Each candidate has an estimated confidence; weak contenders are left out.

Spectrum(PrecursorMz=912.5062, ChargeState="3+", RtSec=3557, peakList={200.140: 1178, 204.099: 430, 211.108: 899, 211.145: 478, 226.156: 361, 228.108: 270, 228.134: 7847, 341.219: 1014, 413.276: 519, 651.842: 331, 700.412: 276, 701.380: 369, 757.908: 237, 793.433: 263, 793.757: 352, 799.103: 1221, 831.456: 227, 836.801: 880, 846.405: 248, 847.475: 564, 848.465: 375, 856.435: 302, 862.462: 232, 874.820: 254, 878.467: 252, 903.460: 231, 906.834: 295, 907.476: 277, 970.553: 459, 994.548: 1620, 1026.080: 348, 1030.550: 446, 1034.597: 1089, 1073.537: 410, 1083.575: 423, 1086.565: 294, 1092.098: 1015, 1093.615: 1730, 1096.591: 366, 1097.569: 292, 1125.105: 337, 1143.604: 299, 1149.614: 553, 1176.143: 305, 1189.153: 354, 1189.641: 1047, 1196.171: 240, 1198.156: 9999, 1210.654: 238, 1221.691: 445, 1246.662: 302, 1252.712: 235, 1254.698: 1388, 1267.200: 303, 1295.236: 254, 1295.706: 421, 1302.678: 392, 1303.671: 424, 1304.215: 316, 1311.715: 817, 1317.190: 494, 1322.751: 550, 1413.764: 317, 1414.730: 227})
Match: INLPDDQYRLGKTKVFFRAGVLGQ
Chance of being right: 99%
Mods: none | Calculated mass: 2734.4919 Da | Error: +1.8 ppm | Intensity explained: 78% | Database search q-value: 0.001 | Protein: Myosin motor domain-containing protein (HERILL_LOCUS8711, A0A7R8YU89) | Measured neutral mass: 2734.497 Da | Order taken from the database: Y8-K12, A19-L22
Marked peaks: 1198.16: y21^2, 228.13: b2, 1093.62: y10, 994.55: y9, 1254.70: y22^2, 799.10: y21^3, 200.14: a2, 1034.60: y18^2, 1189.64: y21-NH3^2, 1092.10: y19^2, 341.22: b3, 211.11: b2-NH3, 836.80: y22^3, 1311.72: y23^2, 847.48: y8, 1149.61: y20^2, 1322.75: y12, 211.15: int LP, 970.55: y17^2, 1221.69: y11, 204.10: y2, 1083.58: y19-NH3^2, 1096.59: b18^2, 1189.15: y21-H2O^2, 1026.08: y18-NH3^2, 1413.76: b12, 906.83: precursor-NH3^3, 700.41: y7, 1295.24: b23^2, 757.91: b13^2, 862.46: b15-H2O^2

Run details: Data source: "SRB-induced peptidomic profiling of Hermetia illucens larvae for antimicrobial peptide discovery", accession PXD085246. The sample derives from Hermetia illucens. Whole larvae collected 24 h after injection were ground in liquid nitrogen and lysed in 8 M urea with protease inhibitor, sonicated and centrifuged; peptides were collected by ultrafiltration and analysed by EASY-nLC 1200 nanoLC-MS/MS on a Q Exactive HF-X. The samples were not digested with a protease. The spectra come from Q Exactive HF-X, and fragmentation was by HCD.